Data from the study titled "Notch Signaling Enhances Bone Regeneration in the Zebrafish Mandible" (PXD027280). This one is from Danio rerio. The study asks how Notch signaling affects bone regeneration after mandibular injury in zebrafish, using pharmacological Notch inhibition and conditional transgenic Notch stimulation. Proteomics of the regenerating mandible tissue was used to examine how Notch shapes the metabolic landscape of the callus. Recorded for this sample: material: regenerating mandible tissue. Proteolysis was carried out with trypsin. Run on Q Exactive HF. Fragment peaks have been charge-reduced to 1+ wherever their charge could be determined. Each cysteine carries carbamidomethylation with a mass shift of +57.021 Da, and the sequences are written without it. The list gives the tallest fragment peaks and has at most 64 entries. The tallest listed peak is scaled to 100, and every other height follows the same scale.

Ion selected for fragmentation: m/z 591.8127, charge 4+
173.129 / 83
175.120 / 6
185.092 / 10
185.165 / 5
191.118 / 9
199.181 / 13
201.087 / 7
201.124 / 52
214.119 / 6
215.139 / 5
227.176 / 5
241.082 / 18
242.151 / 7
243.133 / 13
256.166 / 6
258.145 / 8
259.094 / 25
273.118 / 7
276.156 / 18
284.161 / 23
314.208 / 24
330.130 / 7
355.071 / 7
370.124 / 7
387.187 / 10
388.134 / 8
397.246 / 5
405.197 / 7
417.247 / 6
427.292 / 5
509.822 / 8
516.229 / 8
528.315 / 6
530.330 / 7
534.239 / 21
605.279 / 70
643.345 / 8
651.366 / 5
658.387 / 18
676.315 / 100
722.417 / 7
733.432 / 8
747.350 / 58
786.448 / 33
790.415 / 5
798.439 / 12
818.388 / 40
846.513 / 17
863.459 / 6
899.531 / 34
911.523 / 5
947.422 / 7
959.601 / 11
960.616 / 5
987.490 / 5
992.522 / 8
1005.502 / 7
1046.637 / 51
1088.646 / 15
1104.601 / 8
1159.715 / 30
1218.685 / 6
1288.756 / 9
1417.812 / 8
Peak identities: {"y2 +EK": 276.156, "y3 +E": 405.197, "y4 +E": 534.239, "y5 +A": 605.279, "y6 +A": 676.315, "y7 +A": 747.350, "y8 +A": 818.388, "y9 +E": 947.422, "b2 +SL": 201.124, "b3 +L": 314.208, "b4 +L": 427.292, "b10": 1046.637, "b11 +L": 1159.715, "b12 +E": 1288.756, "b13 +E": 1417.812, "y2-H2O": 258.145, "y3-H2O": 387.187, "y4-H2O": 516.229, "a2": 173.129, "internal-LL-CO": 199.181, "internal-EA": 201.087, "internal-AAA": 214.119, "internal-LE-CO": 215.139, "internal-LL": 227.176, "internal-EE-H2O": 241.082, "internal-LQ": 242.151, "internal-LE": 243.133, "internal-EE": 259.094, "internal-EEA": 330.130, "internal-EEE-H2O": 370.124, "internal-EEE": 388.134}
Interpretation: SLLLQIAHGLLEEEAAAAEEEK
ID confidence: 0.99
PTMs: none
Theoretical neutral mass: 2363.2220 Da
Mass error: -0.1 ppm
Matched intensity: 69%
Bonds covered: 14 of 21
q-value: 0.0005
Organism: Danio rerio
Observed mass: 2363.222 Da
Residues the ladder does not order: S1-L2, Q5-L10, E21-K22